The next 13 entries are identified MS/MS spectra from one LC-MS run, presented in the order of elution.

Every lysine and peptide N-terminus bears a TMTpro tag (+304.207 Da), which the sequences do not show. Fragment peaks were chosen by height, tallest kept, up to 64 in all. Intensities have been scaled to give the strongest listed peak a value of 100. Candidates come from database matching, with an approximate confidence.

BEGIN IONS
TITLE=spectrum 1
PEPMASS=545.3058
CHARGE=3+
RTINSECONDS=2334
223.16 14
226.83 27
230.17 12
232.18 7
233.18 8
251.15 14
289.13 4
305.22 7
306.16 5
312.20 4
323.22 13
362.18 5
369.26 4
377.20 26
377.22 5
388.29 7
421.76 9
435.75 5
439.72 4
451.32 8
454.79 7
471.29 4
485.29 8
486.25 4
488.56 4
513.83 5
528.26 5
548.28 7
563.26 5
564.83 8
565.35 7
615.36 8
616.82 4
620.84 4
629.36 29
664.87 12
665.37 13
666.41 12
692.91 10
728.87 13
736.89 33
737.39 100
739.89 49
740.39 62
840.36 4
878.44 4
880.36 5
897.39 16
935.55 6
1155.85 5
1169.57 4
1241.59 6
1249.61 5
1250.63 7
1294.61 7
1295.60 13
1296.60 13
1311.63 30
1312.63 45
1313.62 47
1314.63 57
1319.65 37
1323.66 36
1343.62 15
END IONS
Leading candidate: KGNYGEAMR, 90%
Modified residues: only the fixed ones; Monoisotopic mass: 1632.8903 Da; Bond coverage: 7 of 8; Precursor neutral mass: 1632.896 Da
Peaks accounted for: y2-NH3 289.13, intact tag 305.22, y2 306.16, b1++ 369.26, y3 377.20, b3++ 454.79, y5 563.26, b5++ 564.83, b6-NH3++ 620.84, b6++ 629.36, b7++ 664.87, b7++ 13C 665.37, y7 840.36, y8-NH3 880.36, y8 897.39

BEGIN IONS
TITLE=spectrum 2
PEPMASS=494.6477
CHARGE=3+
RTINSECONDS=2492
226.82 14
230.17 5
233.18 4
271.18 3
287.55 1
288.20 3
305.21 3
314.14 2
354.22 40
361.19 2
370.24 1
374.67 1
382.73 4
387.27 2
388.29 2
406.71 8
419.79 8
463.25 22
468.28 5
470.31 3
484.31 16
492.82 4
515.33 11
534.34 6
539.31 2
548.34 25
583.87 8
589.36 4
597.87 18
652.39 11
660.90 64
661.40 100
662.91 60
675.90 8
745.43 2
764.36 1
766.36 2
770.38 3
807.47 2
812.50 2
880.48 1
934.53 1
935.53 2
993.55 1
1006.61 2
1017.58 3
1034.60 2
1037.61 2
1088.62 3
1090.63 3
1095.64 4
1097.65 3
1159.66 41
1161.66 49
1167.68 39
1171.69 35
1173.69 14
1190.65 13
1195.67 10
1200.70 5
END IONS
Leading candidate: TKEQVLR, 90%
Modified residues: only the fixed ones; Monoisotopic mass: 1480.9223 Da; Bond coverage: 4 of 6; Precursor neutral mass: 1480.921 Da
Peaks accounted for: y2-NH3 271.18, y2 288.20, intact tag 305.21, y3-NH3 370.24, y3 387.27, b2++ 419.79, b3++ 484.31, y4 515.33, b4++ 548.34, b5-NH3++ 589.36, b5++ 597.87

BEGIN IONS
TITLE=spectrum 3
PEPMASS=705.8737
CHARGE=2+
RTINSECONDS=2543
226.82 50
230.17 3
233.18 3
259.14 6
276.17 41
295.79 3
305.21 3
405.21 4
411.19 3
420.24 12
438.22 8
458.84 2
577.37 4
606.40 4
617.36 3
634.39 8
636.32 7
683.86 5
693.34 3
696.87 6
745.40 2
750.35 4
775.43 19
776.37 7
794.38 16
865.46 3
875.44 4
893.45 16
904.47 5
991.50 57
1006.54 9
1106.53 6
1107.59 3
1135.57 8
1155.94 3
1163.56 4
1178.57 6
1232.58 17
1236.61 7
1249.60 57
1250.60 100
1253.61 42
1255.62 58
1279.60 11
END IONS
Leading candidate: DSEGTVLETR, 99%
Modified residues: only the fixed ones; Monoisotopic mass: 1409.7323 Da; Bond coverage: 9 of 9; Precursor neutral mass: 1409.733 Da
Peaks accounted for: y2-NH3 259.14, y2 276.17, intact tag 305.21, y3 405.21, b1 420.24, y5 617.36, b3 636.32, b4 693.34, parent-H2O++ 696.87, y7 775.43, b5-H2O 776.37, b5 794.38, a6 865.46, b6-H2O 875.44, b6 893.45, y8 904.47, y9 991.50, b7 1006.54, a8 1107.59, b8 1135.57, b9 1236.61

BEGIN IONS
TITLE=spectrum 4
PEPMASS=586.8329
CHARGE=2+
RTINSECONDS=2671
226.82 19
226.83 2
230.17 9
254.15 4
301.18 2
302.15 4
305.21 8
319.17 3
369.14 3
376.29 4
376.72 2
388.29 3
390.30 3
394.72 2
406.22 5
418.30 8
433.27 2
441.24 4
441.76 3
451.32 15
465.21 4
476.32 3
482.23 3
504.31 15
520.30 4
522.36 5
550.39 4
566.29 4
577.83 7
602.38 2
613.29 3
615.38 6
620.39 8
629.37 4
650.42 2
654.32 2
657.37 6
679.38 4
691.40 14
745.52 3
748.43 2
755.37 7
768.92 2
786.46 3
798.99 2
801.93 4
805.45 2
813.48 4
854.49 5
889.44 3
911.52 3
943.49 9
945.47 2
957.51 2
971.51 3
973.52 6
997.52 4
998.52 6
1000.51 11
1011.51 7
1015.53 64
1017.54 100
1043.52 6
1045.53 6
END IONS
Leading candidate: LTTAYGSR, 90%
Modified residues: only the fixed ones; Monoisotopic mass: 1171.6522 Da; Bond coverage: 6 of 7; Precursor neutral mass: 1171.651 Da
Peaks accounted for: y3-NH3 302.15, intact tag 305.21, y3 319.17, a1 390.30, b1 418.30, y4-NH3 465.21, y4 482.23, parent-H2O++ 577.83, b3-H2O 602.38, b3 620.39, y6 654.32, y7 755.37, b5 854.49, b6 911.52
Further peaks fit a co-eluting peptide: M[+15.9949]NIHEYQAK (3+), giving y1 451.32, y2 522.36, b2 566.29, y3 650.42, b3 679.38, y4 813.48, b5 945.47

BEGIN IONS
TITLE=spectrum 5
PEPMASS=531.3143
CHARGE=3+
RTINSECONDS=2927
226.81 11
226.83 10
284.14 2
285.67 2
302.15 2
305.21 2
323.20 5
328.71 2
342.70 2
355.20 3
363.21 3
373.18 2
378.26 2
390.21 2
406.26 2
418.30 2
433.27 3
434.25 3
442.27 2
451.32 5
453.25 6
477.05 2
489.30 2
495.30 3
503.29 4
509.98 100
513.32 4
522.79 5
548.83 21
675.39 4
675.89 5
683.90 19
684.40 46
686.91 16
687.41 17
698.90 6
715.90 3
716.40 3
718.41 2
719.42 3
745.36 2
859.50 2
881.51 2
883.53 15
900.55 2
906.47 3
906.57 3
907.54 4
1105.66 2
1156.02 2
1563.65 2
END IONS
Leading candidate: TM[+15.9949]RPVAILAGSR, 90%
Modified residues: oxidation on M2; Monoisotopic mass: 1590.9200 Da; Bond coverage: 5 of 11; Precursor neutral mass: 1590.921 Da
Peaks accounted for: y3-NH3 302.15, intact tag 305.21, b3++ 355.20, y4-NH3 373.18, a1 378.26, y4 390.21, b1 406.26, y9++ 442.27, b2-CH4SO 489.30, y5 503.29, parent-CH4SO+++ 509.98, y7 687.41, y9 883.53

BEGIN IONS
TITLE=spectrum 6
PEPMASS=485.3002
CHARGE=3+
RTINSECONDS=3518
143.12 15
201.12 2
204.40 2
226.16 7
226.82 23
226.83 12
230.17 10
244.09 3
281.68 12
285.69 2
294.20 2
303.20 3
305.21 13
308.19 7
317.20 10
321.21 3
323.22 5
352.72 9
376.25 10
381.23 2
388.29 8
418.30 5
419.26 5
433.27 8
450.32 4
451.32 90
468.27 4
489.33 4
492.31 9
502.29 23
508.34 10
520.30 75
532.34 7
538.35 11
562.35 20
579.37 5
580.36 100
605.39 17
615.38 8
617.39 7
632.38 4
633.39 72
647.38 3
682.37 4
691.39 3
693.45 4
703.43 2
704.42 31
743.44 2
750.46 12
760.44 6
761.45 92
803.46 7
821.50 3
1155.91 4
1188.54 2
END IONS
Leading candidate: AGSLAGIEK, 99%
Modified residues: only the fixed ones; Monoisotopic mass: 1452.8797 Da; Bond coverage: 8 of 8; Precursor neutral mass: 1452.879 Da
Peaks accounted for: int(SL) 201.12, y1++ 226.16, y2-H2O++ 281.68, intact tag 305.21, b1 376.25, b2 433.27, y1 451.32, a3 492.31, b3-H2O 502.29, b3 520.30, y2-H2O 562.35, y2 580.36, a4 605.39, b4-H2O 615.38, b4 633.39, y3 693.45, b5 704.42, b6-H2O 743.44, y4 750.46, b6 761.45, y5 821.50

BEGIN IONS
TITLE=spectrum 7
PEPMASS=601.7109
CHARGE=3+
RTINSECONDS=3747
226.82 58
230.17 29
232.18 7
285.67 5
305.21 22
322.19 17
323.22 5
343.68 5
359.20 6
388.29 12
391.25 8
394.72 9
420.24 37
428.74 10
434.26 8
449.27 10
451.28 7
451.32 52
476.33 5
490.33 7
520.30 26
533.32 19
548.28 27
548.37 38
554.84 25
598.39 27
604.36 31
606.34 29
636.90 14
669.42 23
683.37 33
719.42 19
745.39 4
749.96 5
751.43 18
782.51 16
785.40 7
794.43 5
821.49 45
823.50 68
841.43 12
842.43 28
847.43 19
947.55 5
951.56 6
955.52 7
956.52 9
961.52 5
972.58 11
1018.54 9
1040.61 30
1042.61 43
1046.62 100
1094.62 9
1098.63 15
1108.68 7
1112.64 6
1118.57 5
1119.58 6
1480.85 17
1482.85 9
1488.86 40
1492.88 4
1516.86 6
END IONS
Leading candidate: EKIEFPK, 90%
Modified residues: only the fixed ones; Monoisotopic mass: 1802.1124 Da; Bond coverage: 5 of 6; Precursor neutral mass: 1802.111 Da
Peaks accounted for: intact tag 305.21, b1 434.26, y1 451.32, b3++ 490.33, y2 548.37, b4++ 554.84, b4 1108.68
Further peaks fit a co-eluting peptide: GSAYYLGVHPEFR (3+), giving y2 322.19, b2 449.27, b3 520.30, y4 548.28, b4 683.37, y7 841.43

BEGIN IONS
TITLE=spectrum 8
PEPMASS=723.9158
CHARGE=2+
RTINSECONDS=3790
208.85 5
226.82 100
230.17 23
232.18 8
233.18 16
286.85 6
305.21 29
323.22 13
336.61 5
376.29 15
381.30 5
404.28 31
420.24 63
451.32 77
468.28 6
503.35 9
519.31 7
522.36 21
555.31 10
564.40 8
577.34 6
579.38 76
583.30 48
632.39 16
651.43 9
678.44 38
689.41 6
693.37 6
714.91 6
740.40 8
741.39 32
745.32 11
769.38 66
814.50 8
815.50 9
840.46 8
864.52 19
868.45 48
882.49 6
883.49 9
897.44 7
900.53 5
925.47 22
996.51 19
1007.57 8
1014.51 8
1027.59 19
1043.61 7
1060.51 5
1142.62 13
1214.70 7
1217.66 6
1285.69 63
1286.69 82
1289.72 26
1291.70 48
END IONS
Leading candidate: DYWVGAK, 99%
Modified residues: only the fixed ones; Monoisotopic mass: 1445.8164 Da; Bond coverage: 6 of 6; Precursor neutral mass: 1445.817 Da
Peaks accounted for: intact tag 305.21, b1 420.24, y1 451.32, y2 522.36, a2 555.31, y3 579.38, b2 583.30, y4 678.44, parent-H2O++ 714.91, a3 741.39, b3 769.38, a4 840.46, y5 864.52, b4 868.45, b5 925.47, b6 996.51, y6 1027.59

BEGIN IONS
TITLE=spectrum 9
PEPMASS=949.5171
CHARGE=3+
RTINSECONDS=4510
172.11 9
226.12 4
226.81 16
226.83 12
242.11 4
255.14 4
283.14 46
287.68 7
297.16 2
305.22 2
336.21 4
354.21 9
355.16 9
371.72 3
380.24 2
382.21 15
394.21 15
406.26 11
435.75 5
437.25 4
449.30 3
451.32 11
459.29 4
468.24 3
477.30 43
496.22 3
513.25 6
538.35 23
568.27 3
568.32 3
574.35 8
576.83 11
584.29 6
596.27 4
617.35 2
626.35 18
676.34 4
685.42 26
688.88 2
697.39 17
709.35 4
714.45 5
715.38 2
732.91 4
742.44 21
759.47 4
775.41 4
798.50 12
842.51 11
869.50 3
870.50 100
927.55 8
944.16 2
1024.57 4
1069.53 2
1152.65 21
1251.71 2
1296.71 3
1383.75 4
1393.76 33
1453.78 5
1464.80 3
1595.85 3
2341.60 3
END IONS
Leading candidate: TAPPAQPGQVMAPGSPQELFSK, 99%
Modified residues: only the fixed ones; Monoisotopic mass: 2845.5293 Da; Bond coverage: 16 of 21; Precursor neutral mass: 2845.529 Da
Peaks accounted for: int(QP) 226.12, int(PGS) 242.11, int(QPG) 283.14, int(PAQ) 297.16, intact tag 305.22, int(PQE) 355.16, int(PGQV) 382.21, int(PPAQ) 394.21, b1 406.26, a2 449.30, y1 451.32, b2-H2O 459.29, int(PQEL) 468.24, b2 477.30, int(PGQVM) 513.25, y2 538.35, y7-NH3++ 568.32, b3 574.35, y7++ 576.83, int(PGQVMA) 584.29, int(PGSPQE) 596.27, y3 685.42, y10-NH3++ 688.88, y10++ 697.39, a5 714.45, y11++ 732.91, b5 742.44, y4 798.50, a6 842.51, b6 870.50, y5 927.55, b8 1024.57, b10 1251.71, y9 1296.71, y10 1393.76, b12 1453.78, y11 1464.80, y12 1595.85

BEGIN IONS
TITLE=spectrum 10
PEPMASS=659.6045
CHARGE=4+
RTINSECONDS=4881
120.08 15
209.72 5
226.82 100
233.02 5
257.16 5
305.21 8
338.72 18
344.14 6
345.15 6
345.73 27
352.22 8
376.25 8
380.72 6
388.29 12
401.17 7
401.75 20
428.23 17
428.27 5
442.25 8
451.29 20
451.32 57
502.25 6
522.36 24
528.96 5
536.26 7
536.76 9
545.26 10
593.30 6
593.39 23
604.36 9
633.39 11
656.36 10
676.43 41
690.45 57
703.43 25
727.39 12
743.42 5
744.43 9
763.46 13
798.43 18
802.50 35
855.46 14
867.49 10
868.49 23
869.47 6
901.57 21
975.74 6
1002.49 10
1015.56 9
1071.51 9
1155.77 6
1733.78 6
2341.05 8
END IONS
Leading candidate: YSTAAGM[+15.9949]SIGIDDMVIPAAK, 99%
Modified residues: oxidation on M7; Monoisotopic mass: 2634.3894 Da; Bond coverage: 9 of 19; Precursor neutral mass: 2634.389 Da
Peaks accounted for: intact tag 305.21, int(IDD) 344.14, y4++ 345.73, int(GIDD) 401.17, y1 451.32, y2 522.36, y3 593.39, b3 656.36, y4 690.45, b4 727.39, b5 798.43, b6 855.46, b7 1002.49, b8-H2O 1071.51
Further peaks fit a co-eluting peptide: ALDVVVLEASPQK (3+), giving b3 604.36, y3 676.43, b4 703.43, y4 763.46, b5 802.50, b6 901.57

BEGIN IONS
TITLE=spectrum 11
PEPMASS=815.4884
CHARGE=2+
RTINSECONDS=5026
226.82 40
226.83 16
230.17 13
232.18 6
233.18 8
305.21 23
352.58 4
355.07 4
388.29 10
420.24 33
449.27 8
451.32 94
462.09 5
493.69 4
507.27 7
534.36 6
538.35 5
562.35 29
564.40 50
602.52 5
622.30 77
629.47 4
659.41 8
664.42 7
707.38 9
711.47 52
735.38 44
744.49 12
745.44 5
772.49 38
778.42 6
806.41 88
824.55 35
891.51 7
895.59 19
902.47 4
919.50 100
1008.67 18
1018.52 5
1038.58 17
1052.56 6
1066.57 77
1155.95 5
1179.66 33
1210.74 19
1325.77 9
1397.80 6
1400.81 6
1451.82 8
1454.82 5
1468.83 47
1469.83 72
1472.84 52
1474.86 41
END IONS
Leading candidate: DSDLALFIK, 99%
Modified residues: only the fixed ones; Monoisotopic mass: 1628.9635 Da; Bond coverage: 8 of 8; Precursor neutral mass: 1628.962 Da
Peaks accounted for: intact tag 305.21, b1 420.24, y1 451.32, b2 507.27, y7++ 562.35, y2 564.40, b3 622.30, a4 707.38, y3 711.47, b4 735.38, a5 778.42, b5 806.41, y4 824.55, a6 891.51, y5 895.59, b6 919.50, y6 1008.67, a7 1038.58, b7 1066.57, b8 1179.66, y8 1210.74

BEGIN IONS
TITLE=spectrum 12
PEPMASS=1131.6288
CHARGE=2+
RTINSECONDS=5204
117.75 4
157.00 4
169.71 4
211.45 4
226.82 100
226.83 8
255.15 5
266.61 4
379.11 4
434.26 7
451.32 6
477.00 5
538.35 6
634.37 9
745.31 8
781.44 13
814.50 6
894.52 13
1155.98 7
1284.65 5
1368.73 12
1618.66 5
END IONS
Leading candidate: ESLFLPEVNDLYSK, 99%
Modified residues: only the fixed ones; Monoisotopic mass: 2261.2440 Da; Bond coverage: 7 of 13; Precursor neutral mass: 2261.243 Da
Peaks accounted for: b1 434.26, y1 451.32, y2 538.35, b3 634.37, b4 781.44, y4 814.50, b5 894.52, y9 1368.73

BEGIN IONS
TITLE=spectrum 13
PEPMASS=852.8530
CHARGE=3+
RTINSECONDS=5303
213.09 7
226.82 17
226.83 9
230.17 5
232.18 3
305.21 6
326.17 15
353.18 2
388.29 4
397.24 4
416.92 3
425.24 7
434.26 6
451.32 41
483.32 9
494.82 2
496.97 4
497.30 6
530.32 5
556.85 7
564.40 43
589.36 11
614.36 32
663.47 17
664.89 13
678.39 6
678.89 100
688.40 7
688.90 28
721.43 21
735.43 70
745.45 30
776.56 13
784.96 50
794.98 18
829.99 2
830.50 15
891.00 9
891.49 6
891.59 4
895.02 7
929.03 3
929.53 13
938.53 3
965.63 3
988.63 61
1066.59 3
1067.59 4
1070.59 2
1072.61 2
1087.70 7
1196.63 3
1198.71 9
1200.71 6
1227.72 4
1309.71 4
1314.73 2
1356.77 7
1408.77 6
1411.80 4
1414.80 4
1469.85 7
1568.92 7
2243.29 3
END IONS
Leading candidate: EKVFDEIVPDLVLK, 99%
Modified residues: only the fixed ones; Monoisotopic mass: 2555.5396 Da; Bond coverage: 12 of 13; Precursor neutral mass: 2555.537 Da
Peaks accounted for: int(PD) 213.09, intact tag 305.21, int(PDL) 326.17, int(IVPD) 425.24, b1 434.26, y1 451.32, b3++ 483.32, y6++ 494.82, b4++ 556.85, y2 564.40, b5++ 614.36, y3 663.47, b6++ 678.89, b7++ 735.43, y4 776.56, b8++ 784.96, b10++ 891.00, y5 891.59, b11-H2O++ 938.53, b3 965.63, y6 988.63, y7 1087.70, b5 1227.72, b6 1356.77, b7 1469.85, b8 1568.92

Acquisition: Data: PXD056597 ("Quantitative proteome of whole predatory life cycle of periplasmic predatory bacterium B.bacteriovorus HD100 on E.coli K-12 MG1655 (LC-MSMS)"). Sample origin: Bdellovibrio bacteriovorus HD100. The sample: strain: HD100 and K-12 MG1655; material: cell pellet; genotype: wild type; medium: Ca/HEPES buffer. enzyme=trypsin. The instrument was Orbitrap Fusion Lumos.